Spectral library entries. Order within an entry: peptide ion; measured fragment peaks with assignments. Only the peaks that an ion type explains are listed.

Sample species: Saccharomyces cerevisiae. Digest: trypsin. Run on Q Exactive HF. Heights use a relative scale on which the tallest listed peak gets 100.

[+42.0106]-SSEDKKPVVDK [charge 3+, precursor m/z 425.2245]
(102.055 32) = a1
(129.102 100) = y1-H2O
(147.113 32) = y1
(169.133 23) = int(PV-CO)
(189.087 20) = a2
(197.128 28) = int(PV)
(217.082 12) = b2
(244.129 20) = y2-H2O
(257.197 6) = int(KK)
(262.140 36) = y2
(279.167 5) = y5++
(296.197 10) = int(PVV)
(325.224 2) = int(KPV)
(332.108 8) = int(SED)
(361.208 27) = y3
(411.224 12) = int(PVVD)
(460.276 9) = y4
(539.318 4) = y5-H2O
(557.329 25) = y5
(667.414 2) = y6-H2O
(685.426 7) = y6
P(correct): 99%

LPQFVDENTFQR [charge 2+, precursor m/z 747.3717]
(120.081 19) = Imm-F
(175.119 34) = y1
(183.149 24) = a2
(198.123 22) = int(PQ-CO)
(211.144 19) = b2
(226.118 100) = int(PQ)
(248.139 11) = int(QF-CO)
(276.134 10) = int(QF)
(286.151 11) = y2-NH3
(303.177 11) = y2
(321.192 10) = b3-H2O
(339.202 12) = b3
(373.187 38) = int(PQF)
(433.219 6) = y3-NH3
(450.245 13) = y3
(458.275 8) = a4
(472.254 6) = int(PQFV)
(486.270 8) = b4
(551.294 13) = y4
(587.283 6) = int(PQFVD)
(633.300 11) = y10-H2O++
(648.310 8) = y5-NH3
(665.336 39) = y5
(776.367 11) = y6-H2O
(794.378 78) = y6
(892.382 8) = y7-NH3
(909.405 87) = y7
(1008.473 67) = y8
(1155.542 90) = y9
(1265.586 8) = y10-H2O
(1266.579 29) = y10-NH3
(1283.599 19) = y10
P(correct): 99%